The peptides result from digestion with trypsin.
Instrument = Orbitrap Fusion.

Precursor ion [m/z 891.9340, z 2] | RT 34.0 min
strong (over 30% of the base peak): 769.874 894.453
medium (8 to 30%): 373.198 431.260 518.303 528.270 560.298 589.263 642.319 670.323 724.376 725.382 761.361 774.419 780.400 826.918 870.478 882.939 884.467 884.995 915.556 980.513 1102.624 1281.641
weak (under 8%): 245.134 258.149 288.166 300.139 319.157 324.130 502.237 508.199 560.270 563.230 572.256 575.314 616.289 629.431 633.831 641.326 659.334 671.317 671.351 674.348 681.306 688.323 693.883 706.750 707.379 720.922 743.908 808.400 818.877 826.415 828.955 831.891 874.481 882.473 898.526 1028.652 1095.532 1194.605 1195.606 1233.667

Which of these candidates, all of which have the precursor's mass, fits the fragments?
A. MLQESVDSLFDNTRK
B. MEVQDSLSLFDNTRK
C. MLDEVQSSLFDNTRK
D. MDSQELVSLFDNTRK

Best fit: A
b and y ions matched: 15 for A, 5 for B, 8 for C and 6 for D.

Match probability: 0.99
Peak assignments:
b2	245.134
b3	373.198
b4	502.237
y4	518.303
b5	589.263
y11^2	641.326
b6-18	670.323
b6-17	671.317
b6	688.323
y13-17^2	761.361
y13^2	769.874
y6	780.400
b14^2	818.877
y14^2	826.415
precursor-18^2	882.939
y8	980.513
y9	1095.532
y10	1194.605
y10 iso1	1195.606
y11	1281.641